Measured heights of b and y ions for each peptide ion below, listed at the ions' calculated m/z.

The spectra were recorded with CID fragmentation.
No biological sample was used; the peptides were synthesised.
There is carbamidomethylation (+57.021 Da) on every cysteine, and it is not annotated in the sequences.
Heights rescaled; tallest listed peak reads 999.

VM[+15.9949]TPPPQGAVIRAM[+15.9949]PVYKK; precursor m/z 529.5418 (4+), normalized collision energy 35
212.1356	5	y5³⁺
247.1111	42	b2
261.1474	4	y6³⁺
269.1734	3	y4²⁺
275.2078	3	y2
336.8601	5	y8³⁺
348.1588	37	b3
374.5548	6	y9³⁺
391.2175	5	y6²⁺
407.5776	23	y10³⁺
426.7360	14	y7²⁺
431.2567	29	y11³⁺
438.2711	9	y3
445.2115	40	b4
450.2638	109	y12³⁺
504.7866	26	y8²⁺
525.3010	2	y14³⁺
537.3395	7	y4
542.2643	136	b5
557.6519	38	y15³⁺
561.3286	125	y9²⁺
610.8629	145	y10²⁺
623.6854	218	y17³⁺
632.3475	17	b12²⁺
634.3923	27	y5
639.3171	24	b6
646.3814	68	y11²⁺
657.0181	5	b18³⁺
667.8661	5	b13²⁺
672.6971	10	y18³⁺
674.8921	999	y12²⁺
738.9214	133	y13²⁺
741.3838	15	b14²⁺
767.3756	18	b7
781.4277	2	y6
787.4478	61	y14²⁺
824.3971	8	b8
835.9742	7	y15²⁺
839.4444	6	b16²⁺
852.4648	3	y7
884.5005	3	y16²⁺
895.4342	6	b9
920.9761	3	b17²⁺
985.0236	1	b18²⁺
994.5026	1	b10

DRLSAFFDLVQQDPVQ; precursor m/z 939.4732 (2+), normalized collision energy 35
272.1353	7	b2
343.1976	198	y3
385.2194	13	b3
458.2245	150	y4
472.2514	33	b4
533.2719	6	b9²⁺
543.2885	80	b5
582.8060	6	b10²⁺
586.2831	94	y5
646.8353	11	b11²⁺
690.3569	146	b6
710.8646	12	b12²⁺
714.3417	344	y6
768.3781	82	b13²⁺
813.4101	179	y7
816.9045	139	b14²⁺
837.4254	223	b7
866.4387	672	b15²⁺
881.9598	61	y15²⁺
926.4942	70	y8
952.4523	149	b8
1041.5211	107	y9
1065.5364	265	b9
1164.6047	999	b10
1188.5895	114	y10
1292.6633	285	b11
1335.6580	90	y11
1406.6951	32	y12
1420.7219	323	b12
1493.7271	23	y13
1535.7489	532	b13
1606.8112	33	y14
1632.8016	14	b14
1731.8701	61	b15

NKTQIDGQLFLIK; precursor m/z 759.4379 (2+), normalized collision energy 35
243.1452	164	b2
260.1969	60	y2
344.1928	88	b3
373.2809	103	y3
379.1956	1	b7²⁺
381.2496	2	y6²⁺
443.2249	6	b8²⁺
467.2738	15	y8²⁺
472.2514	64	b4
499.7669	27	b9²⁺
520.3494	166	y4
573.3011	41	b10²⁺
585.3355	155	b5
629.8431	89	b11²⁺
633.4334	98	y5
638.3690	22	y11²⁺
686.3852	46	b12²⁺
700.3624	369	b6
702.4165	182	y12²⁺
761.4920	3	y6
818.5134	717	y7
885.4424	67	b8
933.5404	741	y8
998.5266	127	b9
1046.6245	504	y9
1145.5950	161	b10
1174.6830	496	y10
1258.6790	331	b11
1275.7307	999	y11
1371.7631	180	b12

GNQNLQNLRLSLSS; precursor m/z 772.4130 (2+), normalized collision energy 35
300.1302	23	b3
306.1660	37	y3
388.2372	1	y7²⁺
393.1980	41	y4
414.1732	25	b4
445.2587	3	y8²⁺
506.2820	87	y5
509.2880	7	y9²⁺
519.7756	17	b9²⁺
527.2573	94	b5
576.3176	15	b10²⁺
619.8336	178	b11²⁺
622.8515	13	y11²⁺
655.3158	87	b6
662.3832	554	y6
676.3757	999	b12²⁺
686.8808	117	y12²⁺
719.8917	811	b13²⁺
743.9023	27	y13²⁺
882.4428	145	b8
889.5101	215	y8
1017.5687	235	y9
1038.5439	297	b9
1130.6528	57	y10
1151.6279	219	b10
1238.6600	228	b11
1244.6957	66	y11
1351.7440	36	b12
1372.7543	2	y12

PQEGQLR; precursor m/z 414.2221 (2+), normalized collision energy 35
175.1190	393	y1
226.1186	425	b2
237.1452	14	y4²⁺
288.2030	98	y2
355.1612	223	b3
365.6957	114	y6²⁺
473.2831	375	y4
540.2413	35	b5
602.3256	999	y5
653.3253	181	b6
730.3842	226	y6

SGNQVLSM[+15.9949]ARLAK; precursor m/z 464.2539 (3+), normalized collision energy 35
145.0608	31	b2
147.1128	13	y1
166.1206	2	y3²⁺
218.1499	6	y2
244.1712	9	y4²⁺
259.1037	34	b3
279.6897	7	y5²⁺
331.2340	4	y3
353.2074	32	y6²⁺
387.1623	76	b4
396.7234	171	y7²⁺
453.2655	999	y8²⁺
486.2307	56	b5
487.3351	28	y4
502.7997	563	y9²⁺
530.7639	15	b10²⁺
558.3722	88	y5
566.8290	431	y10²⁺
587.3058	37	b11²⁺
599.3148	21	b6
623.8505	476	y11²⁺
652.3612	199	y12²⁺
686.3468	9	b7
705.4076	2	y6
792.4396	6	y7
904.4193	1	b9
905.5237	3	y8
1004.5921	1	y9

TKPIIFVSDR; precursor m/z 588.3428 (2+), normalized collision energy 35
175.1190	6	y1
230.1499	132	b2
277.1891	1	b5²⁺
290.1459	5	y2
312.1610	2	y5²⁺
327.2027	3	b3
350.7232	1	b6²⁺
368.7030	1	y6²⁺
377.1779	19	y3
400.2574	1	b7²⁺
425.2451	1	y7²⁺
440.2867	6	b4
473.7715	199	y8²⁺
476.2463	23	y4
537.8190	11	y9²⁺
553.3708	29	b5
623.3148	74	y5
700.4392	9	b6
736.3988	74	y6
799.5076	17	b7
849.4828	20	y7
886.5397	5	b8
946.5356	999	y8
1001.5666	18	b9
1074.6306	1	y9

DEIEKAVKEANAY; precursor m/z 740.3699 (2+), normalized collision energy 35
245.0768	279	b2
253.1183	57	y2
348.1716	7	y6²⁺
358.1609	190	b3
367.1612	61	y3
393.2056	15	b7²⁺
433.2243	17	y8²⁺
438.1983	46	y4
457.2531	16	b8²⁺
487.2035	272	b4
497.2718	327	y9²⁺
557.2930	142	b10²⁺
561.7931	103	y10²⁺
567.2409	97	y5
614.3144	312	b11²⁺
615.2985	155	b5
618.3351	503	y11²⁺
649.8329	462	b12²⁺
682.8564	654	y12²⁺
686.3356	487	b6
695.3359	778	y6
785.4039	999	b7
794.4043	487	y7
865.4414	781	y8
913.4989	182	b8
993.5364	469	y9
1042.5415	179	b9
1113.5786	272	b10
1122.5790	246	y10
1227.6216	58	b11
1235.6631	33	y11
1298.6587	17	b12
1364.7056	1	y12

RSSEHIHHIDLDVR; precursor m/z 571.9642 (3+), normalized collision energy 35
166.0899	1	b3²⁺
175.1190	25	y1
195.1108	1	y3²⁺
230.6112	1	b4²⁺
244.1404	4	b2
274.1874	541	y2
299.1406	5	b5²⁺
309.1663	1	y5²⁺
331.1725	3	b3
389.2143	4	y3
424.2121	40	b7²⁺
434.2378	48	y7²⁺
460.2150	29	b4
492.7415	79	b8²⁺
502.2984	70	y4
502.7672	70	y8²⁺
549.2836	110	b9²⁺
559.3093	36	y9²⁺
597.2739	28	b5
606.7971	127	b10²⁺
617.3253	44	y5
627.8387	23	y10²⁺
663.3391	28	b11²⁺
692.3600	3	y11²⁺
710.3580	105	b6
720.8525	999	b12²⁺
730.4094	65	y6
735.8760	3	y12²⁺
770.3868	15	b13²⁺
779.3920	10	y13²⁺
847.4169	104	b7
867.4683	53	y7
984.4758	7	b8
1004.5272	8	y8
1440.6979	1	b12

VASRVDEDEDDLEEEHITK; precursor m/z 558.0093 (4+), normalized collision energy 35
171.1128	32	b2
181.1259	2	y3²⁺
207.6266	2	b4²⁺
248.1605	18	y2
249.6554	7	y4²⁺
257.1608	3	b5²⁺
258.1448	6	b3
314.6743	14	b6²⁺
361.2445	17	y3
371.8523	3	y9³⁺
378.6980	27	y6²⁺
379.1956	27	b7²⁺
410.1946	5	y10³⁺
414.2459	10	b4
436.7090	28	b8²⁺
443.2193	30	y7²⁺
453.2088	11	y11³⁺
491.5511	12	y12³⁺
498.3035	27	y4
499.7613	111	y8²⁺
501.2303	46	b9²⁺
513.3143	18	b5
534.5653	5	y13³⁺
605.9304	6	y15³⁺
614.7882	142	y10²⁺
616.2573	60	b11²⁺
623.5975	11	b16³⁺
627.3461	21	y5
628.3413	26	b6
661.2922	3	b17³⁺
672.7993	10	b12²⁺
679.3095	102	y11²⁺
694.9748	11	b18³⁺
710.6538	999	y18³⁺
736.8230	105	y12²⁺
737.3206	105	b13²⁺
756.3887	52	y6
757.3839	55	b7
801.3443	60	y13²⁺
801.8419	60	b14²⁺
858.8578	15	y14²⁺
866.3632	7	b15²⁺
872.4108	19	b8
885.4312	52	y7
908.3920	5	y15²⁺
934.8927	6	b16²⁺
986.4425	1	y16²⁺
998.5153	4	y8
1001.4534	7	b9
1029.9585	1	y17²⁺
1065.4771	1	y18²⁺
1116.4803	2	b10
1228.5692	1	y10
1231.5073	6	b11
1344.5914	1	b12

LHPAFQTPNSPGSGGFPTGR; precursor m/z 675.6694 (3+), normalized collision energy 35
210.1237	1	b4²⁺
215.6241	24	y4²⁺
232.1404	13	y2
251.1503	144	b2
283.6579	17	b5²⁺
289.1583	17	y5²⁺
333.1881	30	y3
346.1797	14	y7²⁺
347.6872	25	b6²⁺
348.2030	12	b3
389.6957	32	y8²⁺
398.2110	66	b7²⁺
418.2065	23	y9²⁺
419.2401	30	b4
430.2408	358	y4
466.7329	914	y10²⁺
510.2489	164	y11²⁺
547.2749	999	b10²⁺
566.3085	66	b5
567.2703	108	y12²⁺
577.3093	131	y5
595.8013	113	b11²⁺
615.7968	440	y13²⁺
624.3120	65	b12²⁺
634.3307	210	y6
666.3206	682	y14²⁺
691.3522	207	y7
694.3671	130	b6
696.3387	77	b14²⁺
724.8495	67	b15²⁺
730.3499	47	y15²⁺
778.3842	145	y8
795.4148	521	b7
798.3837	286	b16²⁺
803.8840	25	y16²⁺
835.4057	154	y9
839.4026	32	y17²⁺
887.9290	283	y18²⁺
892.4676	32	b8
897.4339	49	b18²⁺
932.4584	552	y10
956.4584	12	y19²⁺
1006.5105	77	b9
1019.4905	42	y11
1093.5425	600	b10
1133.5334	22	y12
1230.5862	24	y13
1247.6167	6	b12
1331.6339	2	y14
1595.7601	6	b16

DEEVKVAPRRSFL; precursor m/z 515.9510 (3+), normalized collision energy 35
245.0768	169	b2
279.1703	5	y2
301.1450	2	b5²⁺
366.2024	2	y3
374.1194	140	b3
386.1978	4	b7²⁺
388.2323	22	y6²⁺
423.7509	188	y7²⁺
434.7242	163	b8²⁺
473.1878	268	b4
473.2851	268	y8²⁺
522.3035	10	y4
537.3326	417	y9²⁺
586.8668	999	y10²⁺
590.8253	7	b10²⁺
601.2828	8	b5
634.3413	27	b11²⁺
651.3881	730	y11²⁺
678.4045	3	y5
700.3512	33	b6
707.8755	32	b12²⁺
715.9094	40	y12²⁺
771.3883	4	b7
775.4573	2	y6
846.4944	3	y7
868.4411	1	b8
945.5629	1	y8
1024.5422	1	b9
1073.6578	1	y9
1172.7262	1	y10